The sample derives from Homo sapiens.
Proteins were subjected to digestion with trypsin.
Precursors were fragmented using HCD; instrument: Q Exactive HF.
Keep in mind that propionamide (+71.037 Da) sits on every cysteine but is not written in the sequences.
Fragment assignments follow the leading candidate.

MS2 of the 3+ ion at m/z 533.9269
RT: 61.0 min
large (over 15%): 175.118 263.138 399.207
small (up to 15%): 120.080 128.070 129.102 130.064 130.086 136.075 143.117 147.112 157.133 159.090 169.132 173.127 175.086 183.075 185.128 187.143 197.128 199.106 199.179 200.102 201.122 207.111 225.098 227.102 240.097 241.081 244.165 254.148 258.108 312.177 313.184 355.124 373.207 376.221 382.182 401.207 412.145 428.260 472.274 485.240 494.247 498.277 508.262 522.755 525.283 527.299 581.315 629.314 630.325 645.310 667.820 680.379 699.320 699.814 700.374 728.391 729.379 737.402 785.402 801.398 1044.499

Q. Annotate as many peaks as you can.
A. 399.207 y3, 175.118 y1, 498.277 y4, 157.133 a2, 581.315 y5-CH4SO, 801.398 y7, 737.402 y7-CH4SO, 645.310 y5, 185.128 b2, 312.177 y2, 159.090 immonium W, 1044.499 y9, 699.814 y12-NH3^2, 485.240 y8-H2O^2, 699.320 y12-H2O^2, 313.184 b3, 522.755 y9^2, 401.207 y7^2, 680.379 y6-CH4SO, 494.247 y8^2, 382.182 y3-NH3

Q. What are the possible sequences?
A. LAQENGWGVM[Oxidation]VSHR [almost certain]

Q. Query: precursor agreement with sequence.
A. theoretical_mz=533.9281; error=-2.2 ppm.

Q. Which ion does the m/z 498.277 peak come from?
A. The ion y4 accounts for m/z 498.277: the last 4 residues (VSHR), charge 1+.